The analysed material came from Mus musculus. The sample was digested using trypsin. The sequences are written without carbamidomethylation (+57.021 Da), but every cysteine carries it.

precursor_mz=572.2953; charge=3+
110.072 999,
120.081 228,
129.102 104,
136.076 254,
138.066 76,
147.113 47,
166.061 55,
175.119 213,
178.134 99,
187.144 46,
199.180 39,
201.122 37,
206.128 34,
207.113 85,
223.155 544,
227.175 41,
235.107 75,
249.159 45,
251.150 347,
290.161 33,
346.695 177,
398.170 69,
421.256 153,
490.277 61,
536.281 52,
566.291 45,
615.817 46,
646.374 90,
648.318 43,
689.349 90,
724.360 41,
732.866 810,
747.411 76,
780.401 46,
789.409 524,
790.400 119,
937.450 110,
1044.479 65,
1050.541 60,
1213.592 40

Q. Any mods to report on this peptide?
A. None to report.

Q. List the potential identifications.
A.
1. HLSFYIFDRDVFR (confidence 99%)

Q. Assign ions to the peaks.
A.
imm(H)	110.072
y11^2	732.866
a2	223.155
y12^2	789.409
b2	251.150
imm(Y)	136.076
imm(F)	120.081
y1	175.119
y5^2	346.695
y3	421.256
y7-NH3	937.450
y10^2	689.349
int SF-CO	207.113
int SF	235.107
int SFY	398.170
y8-NH3	1050.541
y4	536.281
y9^2	615.817
y12-H2O^2	780.401
parent-H2O^3	566.291
b5	648.318
y11-NH3^2	724.360
y9-NH3	1213.592
int LS	201.122

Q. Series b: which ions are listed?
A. b2 and b5.

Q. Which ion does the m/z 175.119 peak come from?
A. The identity of the m/z 175.119 peak is y1: the last residue (R), charge 1+.